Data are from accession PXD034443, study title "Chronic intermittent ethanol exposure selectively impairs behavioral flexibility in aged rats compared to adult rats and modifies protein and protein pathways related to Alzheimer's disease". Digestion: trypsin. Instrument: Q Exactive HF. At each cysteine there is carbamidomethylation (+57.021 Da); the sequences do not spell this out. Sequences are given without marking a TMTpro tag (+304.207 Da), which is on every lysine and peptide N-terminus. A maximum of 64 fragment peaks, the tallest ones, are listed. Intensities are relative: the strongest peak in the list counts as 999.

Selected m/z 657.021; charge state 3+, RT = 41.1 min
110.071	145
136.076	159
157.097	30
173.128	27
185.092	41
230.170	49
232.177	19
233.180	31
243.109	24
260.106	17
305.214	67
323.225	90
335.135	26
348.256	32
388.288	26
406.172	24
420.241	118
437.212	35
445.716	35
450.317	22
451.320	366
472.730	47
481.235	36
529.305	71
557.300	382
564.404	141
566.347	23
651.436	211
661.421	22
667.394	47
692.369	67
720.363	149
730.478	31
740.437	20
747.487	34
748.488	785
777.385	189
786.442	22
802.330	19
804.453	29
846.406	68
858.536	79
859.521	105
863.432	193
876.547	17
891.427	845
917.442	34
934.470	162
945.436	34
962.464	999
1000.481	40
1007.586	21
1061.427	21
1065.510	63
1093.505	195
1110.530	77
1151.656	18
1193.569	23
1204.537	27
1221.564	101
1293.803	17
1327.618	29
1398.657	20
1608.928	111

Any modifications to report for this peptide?
Negative.

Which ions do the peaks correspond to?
{"y1": 451.320, "y2": 564.404, "y3": 651.436, "y4": 748.488, "y5": 876.547, "y6": 1007.586, "b1": 420.241, "b2": 557.300, "b3": 720.363, "b4": 777.385, "b5": 891.427, "b6": 962.464, "b7": 1093.505, "b8": 1221.564, "y4-H2O": 730.478, "y5-H2O": 858.536, "y5-NH3": 859.521, "b5-H2O++": 437.212, "b6-NH3": 945.436, "b6-H2O++": 472.730, "b8-NH3": 1204.537, "a2": 529.305, "a3": 692.369, "a5": 863.432, "a6": 934.470, "a7": 1065.510, "a8": 1193.569, "internal PS-CO": 157.097, "internal PS": 185.092, "internal GNA": 243.109, "internal MQ": 260.106, "internal YGN": 335.135, "internal YGNA": 406.172, "imm(H)": 110.071, "imm(Y)": 136.076, "tag ion": 305.214}

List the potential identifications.
DHYGNAMQPSIK, probability 0.99

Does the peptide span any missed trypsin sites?
Zero missed sites.

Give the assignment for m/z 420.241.
m/z 420.241: b1, the first residue (D), charge 1+.